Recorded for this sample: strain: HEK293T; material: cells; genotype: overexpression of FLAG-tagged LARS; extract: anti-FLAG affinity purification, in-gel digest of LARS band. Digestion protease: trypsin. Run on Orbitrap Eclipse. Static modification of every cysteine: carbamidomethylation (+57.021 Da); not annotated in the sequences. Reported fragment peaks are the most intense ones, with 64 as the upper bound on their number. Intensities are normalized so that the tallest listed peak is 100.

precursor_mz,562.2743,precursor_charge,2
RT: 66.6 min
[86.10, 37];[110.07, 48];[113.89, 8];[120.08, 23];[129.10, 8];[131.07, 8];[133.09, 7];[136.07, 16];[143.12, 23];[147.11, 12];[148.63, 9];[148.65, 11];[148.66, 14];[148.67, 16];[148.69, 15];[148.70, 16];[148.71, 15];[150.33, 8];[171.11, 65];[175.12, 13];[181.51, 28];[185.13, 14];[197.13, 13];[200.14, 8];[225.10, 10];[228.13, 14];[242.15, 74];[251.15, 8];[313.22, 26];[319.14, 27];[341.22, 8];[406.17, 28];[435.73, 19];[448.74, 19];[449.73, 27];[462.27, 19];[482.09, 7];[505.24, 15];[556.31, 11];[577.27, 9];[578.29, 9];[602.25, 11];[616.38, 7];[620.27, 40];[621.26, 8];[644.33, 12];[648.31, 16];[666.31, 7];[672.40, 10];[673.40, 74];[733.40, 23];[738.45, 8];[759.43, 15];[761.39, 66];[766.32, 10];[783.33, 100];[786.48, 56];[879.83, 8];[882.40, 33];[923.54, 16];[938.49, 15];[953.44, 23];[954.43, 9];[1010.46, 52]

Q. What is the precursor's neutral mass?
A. A neutral mass of 1122.534 Da follows from (m/z − 1.00728) × 2.

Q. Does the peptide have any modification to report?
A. No, there is none to report.

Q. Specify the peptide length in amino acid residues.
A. It contains 10 residues.

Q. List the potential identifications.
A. LGAVYDVSHY
Probability correct: 99%
Alternatives: none

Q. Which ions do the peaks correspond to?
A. 319.14 is y2 | 406.17 is y3 | 505.24 is y4 | 620.27 is y5 | 783.33 is y6 | 882.40 is y7 | 953.44 is y8 | 1010.46 is y9 | 171.11 is b2 | 242.15 is b3 | 341.22 is b4 | 602.25 is y5-18 | 143.12 is a2 | 313.22 is a4 | 225.10 is SH internal | 228.13 is GAV internal | 86.10 is immonium L/I | 110.07 is immonium H | 136.07 is immonium Y

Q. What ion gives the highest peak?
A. The peak at m/z 783.33 comes from y6, that is, the last 6 residues (YDVSHY), charge 1+.